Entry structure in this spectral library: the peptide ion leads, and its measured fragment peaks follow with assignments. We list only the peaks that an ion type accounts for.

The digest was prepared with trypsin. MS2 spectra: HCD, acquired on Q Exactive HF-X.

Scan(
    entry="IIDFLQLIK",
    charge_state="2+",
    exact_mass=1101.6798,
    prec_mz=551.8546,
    data=[(199.183, 100, "a_2"), (876.529, 75, "y_7"), (227.178, 21, "b_2"), (989.614, 19, "y_8"), (504.251, 14, "int. DFLQ"), (761.504, 13, "y_6"), (376.192, 12, "int. IDF"), (147.115, 10, "y_1"), (373.286, 10, "y_3"), (263.106, 9, "int. DF"), (342.206, 8, "b_3"), (242.152, 7, "int. LQ"), (614.427, 7, "y_5"), (730.424, 7, "b_6"), (260.201, 6, "y_2"), (501.347, 5, "y_4"), (129.104, 5, "y_1-H2O"), (130.088, 5, "y_1-NH3"), (389.224, 5, "int. FLQ"), (120.083, 4, "immonium F"), (489.276, 4, "b_4"), (355.237, 4, "int. LQL"), (235.111, 3, "int. DF-CO"), (201.126, 2, "int. ID-CO"), (484.321, 2, "y_4-NH3"), (229.121, 2, "int. ID"), (483.334, 2, "y_4-H2O"), (602.364, 2, "b_5"), (702.427, 2, "a_6"), (261.164, 2, "int. FL"), (461.285, 2, "a_4"), (101.072, 1, "immonium Q")]
)
ID confidence: 99%

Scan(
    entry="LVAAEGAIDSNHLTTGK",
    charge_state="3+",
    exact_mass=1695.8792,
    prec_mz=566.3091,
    data=[(185.167, 100, "a_2"), (213.163, 44, "b_2"), (972.487, 33, "y_9"), (607.321, 22, "y_12++"), (742.878, 20, "y_15++"), (1085.571, 19, "y_10"), (143.084, 16, "int. AA"), (406.235, 15, "y_4"), (671.844, 14, "y_13++"), (258.112, 12, "int. AEG"), (857.461, 12, "y_8"), (305.186, 12, "y_3"), (1213.639, 11, "y_12"), (115.089, 11, "int. AA-CO"), (329.150, 11, "int. AAEG"), (707.363, 11, "y_14++"), (204.137, 10, "y_2"), (284.201, 10, "b_3"), (662.836, 10, "y_13-H2O++"), (543.291, 9, "y_10++"), (486.748, 7, "y_9++"), (157.136, 6, "int. AI-CO"), (185.131, 6, "int. AI"), (519.322, 6, "y_5"), (129.104, 6, "y_1-H2O"), (171.115, 6, "int. VA"), (201.090, 6, "int. AE"), (102.057, 5, "immonium E"), (1156.611, 5, "y_11"), (578.812, 5, "y_11++"), (770.423, 5, "y_7"), (187.074, 4, "int. EG"), (272.128, 4, "int. AAE"), (147.115, 4, "y_1"), (954.477, 3, "y_9-H2O"), (656.381, 3, "y_6"), (173.095, 3, "int. AE-CO"), (242.154, 3, "int. VAA"), (733.877, 3, "y_15-H2O++")]
)
ID confidence: 99%